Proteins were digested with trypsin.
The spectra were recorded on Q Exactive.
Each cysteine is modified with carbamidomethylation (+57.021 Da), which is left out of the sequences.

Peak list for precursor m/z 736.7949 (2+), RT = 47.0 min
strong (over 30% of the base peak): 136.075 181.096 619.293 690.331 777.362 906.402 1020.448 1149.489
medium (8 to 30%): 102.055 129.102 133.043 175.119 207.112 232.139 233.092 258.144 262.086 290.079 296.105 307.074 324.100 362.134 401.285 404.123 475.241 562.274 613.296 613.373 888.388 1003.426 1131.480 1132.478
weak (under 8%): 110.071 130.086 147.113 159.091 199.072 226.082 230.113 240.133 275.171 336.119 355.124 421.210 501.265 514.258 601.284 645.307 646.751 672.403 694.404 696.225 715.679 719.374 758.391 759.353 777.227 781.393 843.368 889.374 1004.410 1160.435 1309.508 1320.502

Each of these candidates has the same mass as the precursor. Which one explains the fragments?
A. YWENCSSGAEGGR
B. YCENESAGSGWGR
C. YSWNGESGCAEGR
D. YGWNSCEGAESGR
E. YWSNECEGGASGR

(B)

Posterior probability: 0.99
Fragment ions: 102.06 imm E; 133.04 imm C(cam); 136.08 imm Y; 159.09 imm W; 175.12 y1; 232.14 y2; 262.09 int CE-CO; 290.08 int CE; 296.11 a2; 324.10 b2; 404.12 int CEN; 475.24 y4; 562.27 y5; 601.28 y6-H2O; 619.29 y6; 646.75 y12-NH3++; 690.33 y7; 696.23 b5; 759.35 y8-H2O; 777.36 y8; 888.39 y9-H2O; 889.37 y9-NH3; 906.40 y9; 1003.43 y10-NH3; 1020.45 y10; 1131.48 y11-H2O; 1132.48 y11-H2O iso1; 1149.49 y11; 1309.51 y12